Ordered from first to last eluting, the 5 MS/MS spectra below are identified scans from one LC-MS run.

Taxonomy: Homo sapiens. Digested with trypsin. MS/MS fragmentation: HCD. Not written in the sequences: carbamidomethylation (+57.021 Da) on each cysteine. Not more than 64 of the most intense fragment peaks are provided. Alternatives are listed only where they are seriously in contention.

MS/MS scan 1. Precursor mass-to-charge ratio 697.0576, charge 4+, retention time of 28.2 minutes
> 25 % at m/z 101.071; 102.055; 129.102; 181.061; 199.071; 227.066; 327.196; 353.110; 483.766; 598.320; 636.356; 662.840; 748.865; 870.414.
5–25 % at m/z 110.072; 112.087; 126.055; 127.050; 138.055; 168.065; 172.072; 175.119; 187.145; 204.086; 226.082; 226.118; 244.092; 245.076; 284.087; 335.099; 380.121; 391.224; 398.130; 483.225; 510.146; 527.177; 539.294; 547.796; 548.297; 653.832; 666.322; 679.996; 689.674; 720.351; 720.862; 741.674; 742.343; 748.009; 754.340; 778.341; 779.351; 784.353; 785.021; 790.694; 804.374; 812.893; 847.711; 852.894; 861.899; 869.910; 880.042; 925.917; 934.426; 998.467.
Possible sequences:
  EDGNEEDKENQGDETQGQQPPQRR via the M+1 peak (confidence 0.90)
Matched peaks:
* 101.071 = immonium Q
* 102.055 = a1
* 112.087 = immonium R-NH3
* 172.072 = int GN
* 175.119 = y1
* 226.082 = int NE-H2O
* 226.118 = int QP
* 227.066 = b2-H2O
* 244.092 = int NE
* 245.076 = b2
* 284.087 = b3-H2O
* 327.196 = y5++
* 391.224 = y6++
* 398.130 = b4-H2O
* 483.766 = y8++
* 527.177 = b5-H2O
* 547.796 = y9++
* 548.297 = y9++ isotope
* 598.320 = y10++
* 636.356 = y5-NH3
* 653.832 = y11-H2O++
* 662.840 = y11++
* 720.351 = y12++
* 748.865 = y13++
* 804.374 = y14-NH3++
* 812.893 = y14++
* 869.910 = y15++
* 870.414 = y15++ isotope
* 925.917 = y16-NH3++
* 934.426 = y16++

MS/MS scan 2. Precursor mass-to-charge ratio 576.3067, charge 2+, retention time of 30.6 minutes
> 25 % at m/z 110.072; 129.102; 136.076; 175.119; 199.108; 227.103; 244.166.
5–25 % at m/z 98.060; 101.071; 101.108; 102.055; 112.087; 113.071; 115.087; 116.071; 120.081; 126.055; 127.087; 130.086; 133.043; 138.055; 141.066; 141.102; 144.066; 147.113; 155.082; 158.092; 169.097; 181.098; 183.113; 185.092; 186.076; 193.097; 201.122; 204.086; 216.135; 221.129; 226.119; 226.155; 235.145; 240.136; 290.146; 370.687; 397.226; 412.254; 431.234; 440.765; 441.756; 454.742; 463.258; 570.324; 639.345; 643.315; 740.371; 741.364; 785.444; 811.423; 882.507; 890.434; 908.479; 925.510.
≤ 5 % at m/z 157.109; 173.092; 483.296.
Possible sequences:
  (carb)-PEPSKSAPAPK (confidence 0.99)
Matched peaks:
* 101.108 = immonium K
* 102.055 = immonium E
* 113.071 = a1
* 129.102 = y1-H2O
* 130.086 = y1-NH3
* 141.066 = b1
* 147.113 = y1
* 226.155 = y2-H2O
* 240.136 = int APA
* 244.166 = y2
* 370.687 = b7++
* 412.254 = y4
* 441.756 = y9++
* 483.296 = y5
* 570.324 = y6
* 740.371 = b7
* 785.444 = y8
* 882.507 = y9
* 890.434 = b9-H2O

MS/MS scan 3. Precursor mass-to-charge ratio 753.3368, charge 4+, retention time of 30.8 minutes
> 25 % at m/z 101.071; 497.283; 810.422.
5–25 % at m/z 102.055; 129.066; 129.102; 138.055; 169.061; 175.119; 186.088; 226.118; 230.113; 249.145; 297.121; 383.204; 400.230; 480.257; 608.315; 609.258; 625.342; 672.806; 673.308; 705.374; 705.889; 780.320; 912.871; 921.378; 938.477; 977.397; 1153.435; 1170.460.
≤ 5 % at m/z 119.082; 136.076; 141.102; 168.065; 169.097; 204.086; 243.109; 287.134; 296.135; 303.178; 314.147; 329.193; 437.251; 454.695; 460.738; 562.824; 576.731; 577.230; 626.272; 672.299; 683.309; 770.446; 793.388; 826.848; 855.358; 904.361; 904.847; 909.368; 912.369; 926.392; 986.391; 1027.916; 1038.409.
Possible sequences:
  QPREDGNEEDKENQGDETQGQQPPQR via the M+1 peak (confidence 0.90)
Matched peaks:
* 101.071 = a1
* 102.055 = immonium E
* 175.119 = y1
* 186.088 = int QG
* 226.118 = b2
* 230.113 = int TQ
* 243.109 = int NQ
* 249.145 = y4++
* 287.134 = int TQG
* 303.178 = y2
* 314.147 = int QGQ
* 383.204 = y3-NH3
* 400.230 = y3
* 454.695 = b8-H2O++
* 480.257 = y4-NH3
* 497.283 = y4
* 576.731 = b10-H2O++
* 577.230 = b10-NH3++
* 608.315 = y5-NH3
* 609.258 = b5-NH3
* 625.342 = y5
* 683.309 = b6
* 780.320 = b7-NH3
* 793.388 = y7-NH3
* 810.422 = y7
* 826.848 = b14-NH3++
* 855.358 = b15-NH3++
* 909.368 = b8-NH3
* 912.369 = b16-H2O++
* 912.871 = b16-NH3++
* 921.378 = b16++
* 926.392 = b8
* 938.477 = y8
* 977.397 = b17-NH3++
* 1027.916 = b18-NH3++
* 1038.409 = b9-NH3
* 1153.435 = b10-NH3
* 1170.460 = b10

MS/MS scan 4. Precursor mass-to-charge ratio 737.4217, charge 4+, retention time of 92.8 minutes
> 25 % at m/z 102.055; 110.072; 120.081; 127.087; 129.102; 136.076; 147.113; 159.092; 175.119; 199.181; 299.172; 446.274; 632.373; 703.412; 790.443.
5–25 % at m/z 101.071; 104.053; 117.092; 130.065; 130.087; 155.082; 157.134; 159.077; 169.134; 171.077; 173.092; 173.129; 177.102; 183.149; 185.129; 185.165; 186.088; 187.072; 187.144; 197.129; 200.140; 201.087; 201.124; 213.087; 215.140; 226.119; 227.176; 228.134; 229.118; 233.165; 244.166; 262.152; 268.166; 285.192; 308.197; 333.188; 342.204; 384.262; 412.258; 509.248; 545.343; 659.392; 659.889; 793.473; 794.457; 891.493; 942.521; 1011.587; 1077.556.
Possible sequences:
  IANILKDKDPPIPVAK(carb)IDATSASVLASR (confidence 0.99)
Matched peaks:
* 157.134 = a2
* 175.119 = y1
* 185.129 = b2
* 262.152 = y2
* 268.166 = int PVA
* 299.172 = b3
* 308.197 = int PPI
* 333.188 = y3
* 384.262 = a4
* 412.258 = b4
* 446.274 = y4
* 545.343 = y5
* 632.373 = y6
* 659.889 = b12++
* 703.412 = y7
* 790.443 = y8
* 793.473 = b15++
* 891.493 = y9
* 1011.587 = b9
* 1077.556 = y11

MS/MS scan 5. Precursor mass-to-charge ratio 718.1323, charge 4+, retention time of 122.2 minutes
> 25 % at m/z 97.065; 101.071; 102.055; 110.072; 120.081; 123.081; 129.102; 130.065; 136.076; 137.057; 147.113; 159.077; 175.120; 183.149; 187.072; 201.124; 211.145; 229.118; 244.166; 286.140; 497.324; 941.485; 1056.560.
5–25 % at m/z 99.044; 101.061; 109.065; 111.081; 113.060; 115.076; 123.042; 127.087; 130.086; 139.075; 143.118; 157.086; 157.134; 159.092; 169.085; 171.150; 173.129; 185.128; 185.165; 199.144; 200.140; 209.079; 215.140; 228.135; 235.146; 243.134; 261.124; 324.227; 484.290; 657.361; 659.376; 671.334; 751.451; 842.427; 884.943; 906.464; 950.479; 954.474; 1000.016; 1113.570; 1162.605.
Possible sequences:
  DAVVYPILVEFTREVEEEPGIHSLK (confidence 0.90)
Matched peaks:
* 102.055 = immonium E
* 110.072 = immonium H
* 120.081 = immonium F
* 129.102 = y1-H2O
* 130.086 = y1-NH3
* 136.076 = immonium Y
* 147.113 = y1
* 159.077 = a2
* 187.072 = b2
* 286.140 = b3
* 324.227 = int PIL
* 484.290 = y4
* 751.451 = y7
* 941.485 = y16-H2O++
* 950.479 = y16++
* 1000.016 = y17++
* 1056.560 = y18++